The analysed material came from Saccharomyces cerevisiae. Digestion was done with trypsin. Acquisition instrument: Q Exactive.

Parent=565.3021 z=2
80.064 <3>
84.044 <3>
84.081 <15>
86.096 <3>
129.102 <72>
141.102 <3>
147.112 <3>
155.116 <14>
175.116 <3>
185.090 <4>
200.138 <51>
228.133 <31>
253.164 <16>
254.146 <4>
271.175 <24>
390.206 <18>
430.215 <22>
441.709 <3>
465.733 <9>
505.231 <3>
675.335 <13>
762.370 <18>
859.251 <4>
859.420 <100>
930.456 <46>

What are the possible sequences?
AKAPSGLDQSR - near certain, 99%

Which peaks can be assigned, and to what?
859.420 -> y8, 200.138 -> b2, 930.456 -> y9, 228.133 -> b5 2+, 271.175 -> b3, 430.215 -> y8 2+, 762.370 -> y7, 390.206 -> y3, 253.164 -> b3-H2O, 84.081 -> imm(K-NH3), 675.335 -> y6, 465.733 -> y9 2+, 254.146 -> b3-NH3, 185.090 -> internal-PS, 505.231 -> y4, 84.044 -> imm(Q-NH3), 86.096 -> imm(L/I), 175.116 -> y1

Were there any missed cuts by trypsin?
n = 1; after K2.

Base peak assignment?
The ion y8 gives the peak at m/z 859.420; it corresponds to the last 8 residues (PSGLDQSR), charge 1+.